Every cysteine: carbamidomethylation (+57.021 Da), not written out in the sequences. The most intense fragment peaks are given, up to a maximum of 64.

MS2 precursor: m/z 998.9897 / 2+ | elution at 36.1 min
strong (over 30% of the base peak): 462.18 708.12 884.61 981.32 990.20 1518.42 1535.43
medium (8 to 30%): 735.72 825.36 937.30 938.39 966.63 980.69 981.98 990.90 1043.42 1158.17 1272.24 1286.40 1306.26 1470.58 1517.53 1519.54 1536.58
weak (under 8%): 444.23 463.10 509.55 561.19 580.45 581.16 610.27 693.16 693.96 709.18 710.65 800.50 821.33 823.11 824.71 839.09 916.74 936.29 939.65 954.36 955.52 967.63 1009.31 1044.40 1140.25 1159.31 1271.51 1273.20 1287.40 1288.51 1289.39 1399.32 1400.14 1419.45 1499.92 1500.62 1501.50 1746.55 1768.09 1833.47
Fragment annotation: {"462.18": "y4", "561.19": "y5", "708.12": "y6", "823.11": "y7", "1043.42": "y9", "1158.17": "y10", "1286.40": "y11", "1399.32": "y12", "1470.58": "y13", "735.72": "y13^2", "800.50": "y14^2", "884.61": "y16^2", "839.09": "b8", "954.36": "b9", "1289.39": "b12", "1535.43": "b14", "1140.25": "y10-H2O", "581.16": "b6-NH3", "693.16": "b7-H2O", "821.33": "b8-H2O", "936.29": "b9-H2O", "937.30": "b9-NH3", "1271.51": "b12-H2O", "1272.24": "b12-NH3", "1419.45": "b13-NH3", "1517.53": "b14-H2O", "1518.42": "b14-NH3", "1746.55": "b16-NH3", "990.20": "precursor-H2O^2", "990.90": "precursor-NH3^2", "463.10": "y4 M+1", "709.18": "y6 M+1", "938.39": "b9-NH3 M+1", "955.52": "b9 M+1", "1044.40": "y9 M+1", "1159.31": "y10 M+1", "1273.20": "b12-NH3 M+1", "1287.40": "y11 M+1", "1400.14": "y12 M+1", "1519.54": "b14-NH3 M+1", "1536.58": "b14 M+1"}
Putative IDs:
#1 QTPAEALKDGYDFVPMSK, secure, 99%
Mods: none; Elemental formula: C89H137N21O29S; Precursor error: +1.8 ppm; Source protein: Carbon starvation protein CstA (C8U37_12813, A0A2T5I9I1); Position in protein: 33-50; Measured neutral mass: 1995.965 Da

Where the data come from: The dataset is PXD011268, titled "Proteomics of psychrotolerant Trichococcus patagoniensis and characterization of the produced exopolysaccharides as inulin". The analysed material came from Trichococcus patagoniensis. The sample: strain: DSM 18806T; material: cells; treatment: growth at 30 °C; extract: French press lysate, in-gel tryptic digest; fraction: gel slice c. Protease: trypsin. The instrument in this experiment was LTQ Orbitrap; ions were fragmented by CID. The fragment scans are low resolution (about ±0.5 m/z).